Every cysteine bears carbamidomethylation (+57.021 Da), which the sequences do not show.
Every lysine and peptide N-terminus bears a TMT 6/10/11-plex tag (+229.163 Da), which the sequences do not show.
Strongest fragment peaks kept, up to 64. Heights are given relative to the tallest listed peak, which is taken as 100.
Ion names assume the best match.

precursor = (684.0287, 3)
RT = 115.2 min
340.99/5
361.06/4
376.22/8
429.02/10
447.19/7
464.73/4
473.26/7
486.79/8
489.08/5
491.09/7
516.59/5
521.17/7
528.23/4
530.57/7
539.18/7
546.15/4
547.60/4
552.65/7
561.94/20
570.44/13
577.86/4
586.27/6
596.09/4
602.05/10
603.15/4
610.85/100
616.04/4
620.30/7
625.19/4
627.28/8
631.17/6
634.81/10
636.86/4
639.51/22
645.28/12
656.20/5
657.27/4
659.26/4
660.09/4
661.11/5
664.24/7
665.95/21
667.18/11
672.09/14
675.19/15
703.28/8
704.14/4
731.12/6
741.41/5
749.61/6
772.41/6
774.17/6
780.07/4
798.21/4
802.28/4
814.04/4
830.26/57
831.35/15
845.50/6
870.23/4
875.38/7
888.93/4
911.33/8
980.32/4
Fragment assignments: 376.22 [y1] | 447.19 [y2] | 610.85 [y9^2] | 361.06 [b1] | 830.26 [b5] | 645.28 [b9^2] | 675.19 [y11-H3PO4^2] | 561.94 [y9-H3PO4^2 or y8^2] | 831.35 [b5+i]
Rank 1: MEIQVPPS[+79.9663]PTDVAK - 0.95; alternatively MEIQVPPSPT[+79.9663]DVAK - 0.05
Monoisotopic mass: 2049.0623 Da
Precursor mass error: +0.9 ppm
Explained intensity: 40%
Bonds covered: 5 of 13
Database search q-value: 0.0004
Protein: Rho GTPase-activating protein 21 (Arhgap21, Q6DFV3)
Location: 242-255
Protein's organism: Mus musculus
Neutral mass: 2049.064 Da
Residues the ladder does not order: E2-V5, P6-P9, T10-V12

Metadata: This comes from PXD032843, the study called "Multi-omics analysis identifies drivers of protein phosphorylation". Organism of origin: Mus musculus. Conditions of this sample: strain: Collaborative Cross strains (mixed in multiplex); material: liver; treatment: fasted 6 hours; extract: Fe-NTA phosphopeptide enrichment; multiplexed samples: male and female mice of 58 Collaborative Cross strains plus pooled reference. Digested with trypsin. The spectra were recorded with CID fragmentation. Low-resolution MS/MS; allow 0.5 m/z on fragment masses.